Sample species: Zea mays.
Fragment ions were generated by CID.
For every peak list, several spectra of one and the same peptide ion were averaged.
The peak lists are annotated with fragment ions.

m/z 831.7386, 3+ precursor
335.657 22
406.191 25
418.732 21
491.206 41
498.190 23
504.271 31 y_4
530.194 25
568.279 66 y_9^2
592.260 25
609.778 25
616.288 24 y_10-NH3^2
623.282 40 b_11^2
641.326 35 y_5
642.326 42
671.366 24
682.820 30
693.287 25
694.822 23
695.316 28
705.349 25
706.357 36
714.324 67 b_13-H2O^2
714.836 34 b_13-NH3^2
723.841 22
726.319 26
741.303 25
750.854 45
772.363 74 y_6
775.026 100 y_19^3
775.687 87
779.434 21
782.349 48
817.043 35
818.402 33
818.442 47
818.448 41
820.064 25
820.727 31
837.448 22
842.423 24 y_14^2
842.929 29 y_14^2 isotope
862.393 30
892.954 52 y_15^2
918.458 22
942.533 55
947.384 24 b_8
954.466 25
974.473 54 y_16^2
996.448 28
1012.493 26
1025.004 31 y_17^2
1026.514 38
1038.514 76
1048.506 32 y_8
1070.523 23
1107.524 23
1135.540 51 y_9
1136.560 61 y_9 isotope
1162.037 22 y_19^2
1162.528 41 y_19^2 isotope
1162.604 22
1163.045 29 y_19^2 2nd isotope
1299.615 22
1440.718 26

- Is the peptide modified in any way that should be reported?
  Affirmative: carbamidomethylation on C4.

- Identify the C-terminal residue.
  Arginine, i.e. R.

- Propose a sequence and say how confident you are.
  GINC[Carbamidomethyl]TYTHINAISYIMHEVTR, 99%